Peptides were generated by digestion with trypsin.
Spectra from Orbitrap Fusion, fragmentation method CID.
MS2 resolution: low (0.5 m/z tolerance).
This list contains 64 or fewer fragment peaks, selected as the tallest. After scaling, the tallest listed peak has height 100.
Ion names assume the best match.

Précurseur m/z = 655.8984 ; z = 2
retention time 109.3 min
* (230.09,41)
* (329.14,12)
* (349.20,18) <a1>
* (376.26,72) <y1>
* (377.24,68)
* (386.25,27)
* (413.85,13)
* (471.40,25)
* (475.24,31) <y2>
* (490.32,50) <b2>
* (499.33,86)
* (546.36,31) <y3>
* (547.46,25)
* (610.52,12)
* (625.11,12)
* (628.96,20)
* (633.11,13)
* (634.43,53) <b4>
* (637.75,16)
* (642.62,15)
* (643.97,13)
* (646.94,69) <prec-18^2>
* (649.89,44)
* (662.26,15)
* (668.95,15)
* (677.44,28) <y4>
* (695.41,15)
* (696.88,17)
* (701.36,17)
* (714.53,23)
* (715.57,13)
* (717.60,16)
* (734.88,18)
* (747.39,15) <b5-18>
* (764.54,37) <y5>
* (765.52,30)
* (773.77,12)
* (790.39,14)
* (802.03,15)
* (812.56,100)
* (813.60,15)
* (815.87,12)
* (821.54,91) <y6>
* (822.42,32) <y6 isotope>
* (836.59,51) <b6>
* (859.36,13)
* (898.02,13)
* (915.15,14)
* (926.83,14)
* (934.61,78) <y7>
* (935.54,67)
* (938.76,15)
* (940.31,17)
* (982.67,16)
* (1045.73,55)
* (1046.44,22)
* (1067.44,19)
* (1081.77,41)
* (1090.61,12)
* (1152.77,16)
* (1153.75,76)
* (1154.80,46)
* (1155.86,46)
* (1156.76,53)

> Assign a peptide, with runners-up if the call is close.
(tmt)-FLGSMAVK(tmt)
ID confidence: 99%
Not ruled out: none

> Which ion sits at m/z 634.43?
That's b4 at m/z 634.43, in other words the first 4 residues (FLGS), charge 1+.

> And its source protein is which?
DCC-interacting protein 13-beta (APPL2, Q8NEU8), residues 498 to 505.